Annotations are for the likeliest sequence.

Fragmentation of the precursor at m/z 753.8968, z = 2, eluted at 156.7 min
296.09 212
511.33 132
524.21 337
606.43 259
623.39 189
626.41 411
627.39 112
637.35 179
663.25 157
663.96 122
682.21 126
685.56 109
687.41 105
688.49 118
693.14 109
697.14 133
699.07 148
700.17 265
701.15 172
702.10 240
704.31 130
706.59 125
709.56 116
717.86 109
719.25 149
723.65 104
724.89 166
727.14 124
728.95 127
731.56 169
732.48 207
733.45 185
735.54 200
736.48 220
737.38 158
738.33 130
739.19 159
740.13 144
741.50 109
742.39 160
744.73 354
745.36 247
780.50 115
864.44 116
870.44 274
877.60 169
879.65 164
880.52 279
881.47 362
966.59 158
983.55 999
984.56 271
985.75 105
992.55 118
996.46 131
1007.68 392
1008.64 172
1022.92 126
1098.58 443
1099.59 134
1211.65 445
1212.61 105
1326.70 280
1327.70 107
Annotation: 983.55 -> b9; 1211.65 -> b11; 1098.58 -> b10; 626.41 -> b6; 881.47 -> y7; 744.73 -> p-H2O^2; 524.21 -> y4; 870.44 -> b8; 984.56 -> b9+i; 296.09 -> y2; 637.35 -> y5; 966.59 -> b9-NH3; 1099.59 -> b10+i; 511.33 -> b5; 996.46 -> y8; 864.44 -> y7-NH3; 627.39 -> b6+i; 1212.61 -> b11+i
Best hit: IVAINDPFIDLNY, probability 99%
Elemental formula: C71H107N15O21 | Theoretical neutral mass: 1505.7766 Da | Error: +1.6 ppm | Explained intensity: 41% | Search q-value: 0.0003 | Protein: Glyceraldehyde-3-phosphate dehydrogenase (GAPDH, P04406) | Species: Homo sapiens | Specificity: one end was not made by the enzyme

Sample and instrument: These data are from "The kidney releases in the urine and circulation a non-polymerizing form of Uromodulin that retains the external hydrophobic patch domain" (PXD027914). Species: Homo sapiens. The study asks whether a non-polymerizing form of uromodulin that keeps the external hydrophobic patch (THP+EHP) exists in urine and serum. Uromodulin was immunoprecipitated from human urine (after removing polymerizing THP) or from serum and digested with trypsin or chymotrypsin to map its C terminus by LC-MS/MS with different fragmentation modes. Recorded for this sample: method: Orbitrap Fusion Lumos, chymotrypsin digest, CID. Digestion enzyme: chymotrypsin. The spectra were recorded with CID fragmentation. MS2 resolution: low (0.5 m/z tolerance).